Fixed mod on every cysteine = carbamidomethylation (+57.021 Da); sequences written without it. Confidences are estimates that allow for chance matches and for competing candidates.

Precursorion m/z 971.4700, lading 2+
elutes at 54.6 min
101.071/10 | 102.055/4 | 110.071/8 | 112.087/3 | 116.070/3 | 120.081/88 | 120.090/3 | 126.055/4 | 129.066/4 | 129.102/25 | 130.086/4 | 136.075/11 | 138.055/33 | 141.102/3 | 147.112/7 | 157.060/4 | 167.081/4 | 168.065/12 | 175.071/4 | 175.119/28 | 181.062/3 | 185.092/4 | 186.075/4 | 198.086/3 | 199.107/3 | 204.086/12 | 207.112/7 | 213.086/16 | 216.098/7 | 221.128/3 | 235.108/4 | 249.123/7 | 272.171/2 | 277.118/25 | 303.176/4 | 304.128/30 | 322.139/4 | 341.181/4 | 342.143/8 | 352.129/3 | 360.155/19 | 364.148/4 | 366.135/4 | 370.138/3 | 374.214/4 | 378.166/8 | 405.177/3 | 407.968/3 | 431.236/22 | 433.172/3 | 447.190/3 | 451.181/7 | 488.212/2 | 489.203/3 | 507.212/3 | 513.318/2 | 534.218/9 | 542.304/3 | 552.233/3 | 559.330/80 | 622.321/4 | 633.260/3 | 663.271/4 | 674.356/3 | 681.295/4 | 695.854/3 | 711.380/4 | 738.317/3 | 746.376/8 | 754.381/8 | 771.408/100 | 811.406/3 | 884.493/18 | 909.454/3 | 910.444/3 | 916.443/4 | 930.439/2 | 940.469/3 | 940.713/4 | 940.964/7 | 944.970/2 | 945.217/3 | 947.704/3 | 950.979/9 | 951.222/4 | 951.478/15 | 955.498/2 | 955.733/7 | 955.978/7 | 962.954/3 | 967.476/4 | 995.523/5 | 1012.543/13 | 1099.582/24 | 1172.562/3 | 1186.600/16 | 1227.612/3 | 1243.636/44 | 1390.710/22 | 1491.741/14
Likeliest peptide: SSFETFGSSQLPDKGAQR (very strong, 99%)
Elemental formula: C83H128N24O30 | Calculated mass: 1940.9228 Da | Bonds covered: 15 of 17 | Protein match: Pro-interleukin-16 (IL16, Q14005) | Residues: 844-861 | Protein's organism: Homo sapiens | Stretches of unproven order: G7-S8
Peak assignments: y1 175.119 | y2 303.176 | y3 374.214 | y4 431.236 | y5 559.330 | y6 674.356 | y7 771.408 | y8 884.493 | y9 1012.543 | y10 1099.582 | y12 1243.636 | y12^2 622.321 | y13 1390.710 | y13^2 695.854 | y14 1491.741 | y14^2 746.376 | b2 175.071 | b3 322.139 | b4 451.181 | b5 552.233 | y5-17 542.304 | y7-17 754.381 | y9-17 995.523 | b2-18 157.060 | b3-18 304.128 | b4-18 433.172 | b5-18 534.218 | precursor-17^2 962.954 | int. GA 129.066 | int. PD-28 185.092 | int. SQ-18 198.086 | int. SF-28 207.112 | int. PD 213.086 | int. SQ 216.098 | int. TF-28 221.128 | int. SF 235.108 | int. TF 249.123 | int. FE 277.118 | int. PDK 341.181 | int. FET-18 360.155 | int. SFE 364.148 | int. FET 378.166 | Q immonium 101.071 | E immonium 102.055 | R-17 immonium 112.087 | F immonium 120.081

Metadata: Sample source (organism): Homo sapiens. Fragmentation by HCD.